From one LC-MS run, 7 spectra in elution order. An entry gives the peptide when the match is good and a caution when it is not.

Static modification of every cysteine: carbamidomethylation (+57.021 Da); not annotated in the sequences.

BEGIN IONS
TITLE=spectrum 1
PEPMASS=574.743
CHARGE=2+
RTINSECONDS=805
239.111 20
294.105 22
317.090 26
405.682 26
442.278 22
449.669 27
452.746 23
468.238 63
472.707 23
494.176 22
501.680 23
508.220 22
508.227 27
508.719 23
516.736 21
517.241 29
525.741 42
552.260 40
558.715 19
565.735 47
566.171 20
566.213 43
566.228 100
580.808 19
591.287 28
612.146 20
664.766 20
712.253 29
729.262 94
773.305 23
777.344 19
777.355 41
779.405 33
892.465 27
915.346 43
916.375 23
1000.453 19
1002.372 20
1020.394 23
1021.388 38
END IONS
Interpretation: KY(ph)GEGNWSK
P(correct): 99%
Interpreted peaks: 501.68 b8(2+), 517.24 y4-NH3, 565.74 precursor-H2O(2+), 566.23 precursor-NH3(2+), 591.29 y5, 729.26 b6, 777.36 y7, 915.35 b7, 1002.37 b8, 1020.39 y8

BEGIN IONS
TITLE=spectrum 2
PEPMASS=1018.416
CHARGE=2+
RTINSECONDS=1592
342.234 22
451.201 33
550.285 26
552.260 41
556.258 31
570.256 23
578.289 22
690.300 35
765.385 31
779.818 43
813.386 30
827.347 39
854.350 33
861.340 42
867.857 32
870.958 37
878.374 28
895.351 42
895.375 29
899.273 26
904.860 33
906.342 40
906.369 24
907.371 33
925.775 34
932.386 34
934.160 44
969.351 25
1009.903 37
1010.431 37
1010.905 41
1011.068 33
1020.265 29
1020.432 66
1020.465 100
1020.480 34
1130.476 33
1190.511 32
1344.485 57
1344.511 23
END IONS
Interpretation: LDSYVNADHDLY(ph)CNTR
P(correct): 80%
Also possible: LDSYVNADHDLYCNT(ph)R [10%]
The site of the modification is ambiguous.
Interpreted peaks, taking the likeliest candidate: 550.29 a5, 578.29 b5, 878.37 b8, 895.35 y14-H2O(2+), 906.34 y6, 1009.90 precursor-NH3(2+), 1130.48 b10, 1344.51 y10

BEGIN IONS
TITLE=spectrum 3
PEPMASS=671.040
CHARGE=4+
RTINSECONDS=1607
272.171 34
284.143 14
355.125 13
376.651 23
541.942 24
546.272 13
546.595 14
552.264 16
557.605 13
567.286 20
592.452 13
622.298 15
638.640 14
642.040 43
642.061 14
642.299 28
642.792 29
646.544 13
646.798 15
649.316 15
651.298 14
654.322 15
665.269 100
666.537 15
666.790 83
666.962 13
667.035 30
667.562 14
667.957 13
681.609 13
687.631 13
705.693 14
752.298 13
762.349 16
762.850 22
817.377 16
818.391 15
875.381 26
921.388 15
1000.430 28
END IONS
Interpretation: QQDLHLES(ph)PQRQPEYSPES(ph)PR
P(correct): 90%
Interpreted peaks: 272.17 y2, 284.14 y5-H3PO4(2+), 355.13 b3-NH3, 376.65 y6(2+), 546.60 b13(3+), 567.29 y5-H3PO4, 622.30 b5, 646.54 precursor-H3PO4(4+), 646.80 precursor-H3PO4(4+) iso1, 654.32 y6-H3PO4, 665.27 y5, 666.54 precursor-H2O(4+), 666.79 precursor-NH3(4+), 667.04 precursor-NH3(4+) iso1, 752.30 y6, 762.35 b12-NH3(2+), 762.85 b12-NH3(2+) iso1, 817.38 y7-H3PO4, 875.38 b14-NH3(2+), 1000.43 b16-NH3(2+)

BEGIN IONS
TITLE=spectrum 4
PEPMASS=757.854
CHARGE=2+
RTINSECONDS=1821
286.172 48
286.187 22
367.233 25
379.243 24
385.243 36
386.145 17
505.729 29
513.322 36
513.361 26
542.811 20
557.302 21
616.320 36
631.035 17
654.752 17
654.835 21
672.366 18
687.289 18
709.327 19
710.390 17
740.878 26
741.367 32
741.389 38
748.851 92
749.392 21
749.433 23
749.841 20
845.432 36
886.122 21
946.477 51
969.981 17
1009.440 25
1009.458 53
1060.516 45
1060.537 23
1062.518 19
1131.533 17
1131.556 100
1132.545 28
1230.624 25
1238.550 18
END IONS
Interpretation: RPLNIY(ph)GDVEMK
P(correct): 60%
Also possible: another sequence or form [40%]
Interpreted peaks: 748.85 precursor-H2O(2+), 1009.46 b8

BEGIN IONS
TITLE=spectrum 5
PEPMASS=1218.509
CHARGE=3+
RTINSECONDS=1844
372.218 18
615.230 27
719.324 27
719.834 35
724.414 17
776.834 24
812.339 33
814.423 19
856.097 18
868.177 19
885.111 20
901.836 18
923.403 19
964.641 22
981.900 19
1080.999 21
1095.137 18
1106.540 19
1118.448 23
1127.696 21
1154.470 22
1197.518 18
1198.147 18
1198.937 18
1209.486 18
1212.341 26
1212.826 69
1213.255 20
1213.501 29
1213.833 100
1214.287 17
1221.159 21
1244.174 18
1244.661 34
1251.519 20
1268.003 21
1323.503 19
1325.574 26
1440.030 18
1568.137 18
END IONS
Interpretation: QGSGSSQPM(ox)EVQEGYGFGSGDDPYSSAEPHVS(ph)GVK
P(correct): 30%
Also possible: QGSGSSQPM(ox)EVQEGYGFGSGDDPY(ph)SSAEPHVSGVK [15%]; QGSGSSQPM(ox)EVQEGYGFGSGDDPYSS(ph)AEPHVSGVK [5%]; QGSGSSQPM(ox)EVQEGYGFGSGDDPYS(ph)SAEPHVSGVK [5%]; another sequence or form [45%]
The site of the modification is ambiguous.
Interpreted peaks, taking the likeliest candidate: 372.22 y4-H3PO4, 615.23 b7-NH3, 719.32 y13(2+), 776.83 y14(2+), 1118.45 y21(2+), 1212.83 precursor-NH3(3+)

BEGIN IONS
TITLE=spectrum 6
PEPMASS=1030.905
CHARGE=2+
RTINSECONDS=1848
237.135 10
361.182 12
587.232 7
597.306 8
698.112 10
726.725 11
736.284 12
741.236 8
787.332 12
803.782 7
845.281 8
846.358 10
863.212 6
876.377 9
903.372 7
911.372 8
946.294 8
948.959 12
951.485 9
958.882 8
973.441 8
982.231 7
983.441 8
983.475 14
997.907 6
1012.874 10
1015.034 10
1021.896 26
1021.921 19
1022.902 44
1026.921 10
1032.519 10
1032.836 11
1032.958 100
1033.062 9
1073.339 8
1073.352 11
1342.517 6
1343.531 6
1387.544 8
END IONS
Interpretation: EELMSEGVIQY(ph)DDHCR
P(correct): 90%
Interpreted peaks: 587.23 y4, 736.28 y11(2+), 1021.90 precursor-H2O(2+), 1073.35 y7, 1342.52 y10, 1343.53 y10 iso1

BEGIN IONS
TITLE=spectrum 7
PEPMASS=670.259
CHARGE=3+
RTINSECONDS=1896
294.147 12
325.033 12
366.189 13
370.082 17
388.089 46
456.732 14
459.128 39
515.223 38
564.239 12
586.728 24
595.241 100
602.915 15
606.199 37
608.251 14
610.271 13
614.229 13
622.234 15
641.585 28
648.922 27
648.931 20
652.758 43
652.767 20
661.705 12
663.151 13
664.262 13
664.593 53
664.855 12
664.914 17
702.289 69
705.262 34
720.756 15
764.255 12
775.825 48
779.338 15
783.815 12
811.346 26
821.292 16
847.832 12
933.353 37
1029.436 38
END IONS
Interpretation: SGY(ph)AFVDCPDEHWAM(ox)K
P(correct): 90%
Interpreted peaks: 294.15 y2, 370.08 b3-H2O, 388.09 b3, 459.13 b4, 515.22 y8(2+), 586.73 y9-NH3(2+), 595.24 y9(2+), 606.20 b5, 648.92 precursor-CH4SO(3+), 652.76 y10(2+), 664.26 precursor-H2O(3+), 664.59 precursor-NH3(3+), 702.29 y11(2+), 705.26 b6, 720.76 b12-H2O(2+), 775.83 y12(2+), 779.34 y13-CH4SO(2+), 811.35 y13(2+), 1029.44 y8

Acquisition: Taxon: Homo sapiens. Conditions of this sample: strain: HEK293T; material: cell lysate; extract: TiO2 phosphopeptide enrichment. Proteins were proteolysed with trypsin.